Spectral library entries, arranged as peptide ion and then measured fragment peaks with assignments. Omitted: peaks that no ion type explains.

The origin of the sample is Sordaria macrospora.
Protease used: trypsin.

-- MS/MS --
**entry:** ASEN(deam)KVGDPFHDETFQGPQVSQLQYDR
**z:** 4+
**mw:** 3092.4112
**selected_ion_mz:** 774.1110
mass	abundance	annotation
909.442	100	y7
1008.512	40	y8
694.351	38	y5
581.267	37	y4
1860.805	26	b17
2085.901	21	b19
802.353	20	b8
822.414	20	y6
453.209	19	y3
1803.769	18	b16
226.119	16	internal PQ
216.098	12	internal SQ
283.140	11	internal QGP
892.408	9	y7-17
922.391	8	b17-17(2+)
1528.649	7	b14
1675.714	7	b15
244.129	6	internal N(deam)K
630.307	6	b6
1510.640	5	b14-18
805.388	5	y6-17
1119.545	5	y9-17
1657.716	5	b15-18
617.312	5	y10(2+)
290.146	4	y2
891.424	3	y7-18
564.249	3	y4-17
329.182	2	internal SQL
893.881	2	b16-17(2+)
Match confidence: 90%

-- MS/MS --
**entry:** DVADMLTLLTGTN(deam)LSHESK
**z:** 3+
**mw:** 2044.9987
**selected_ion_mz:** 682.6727
mass	abundance	annotation
187.108	100	a2
1074.505	37	y10
215.103	28	b2
973.459	25	y9
1187.590	24	y11
700.363	16	y6
815.388	16	y7
215.138	8	internal LT
916.434	8	y8
318.110	7	internal ADM
1402.717	6	y13 iso1
1170.573	5	y11-17
955.452	5	y9-18
401.164	4	b4
500.248	4	y4
1401.714	4	y13
1169.583	4	y11-18
286.140	4	b3
247.075	4	internal DM
234.145	4	y2
1056.496	3	y10-18
1300.678	2	y12
461.207	2	internal DMLT
245.130	2	internal ML
197.129	2	internal LT-18
363.188	2	y3
345.176	2	y3-18
1283.647	2	y12-17
360.159	1	internal DML
217.137	1	internal ML-28
728.330	1	b7-18
227.175	1	internal LL
Match confidence: 99%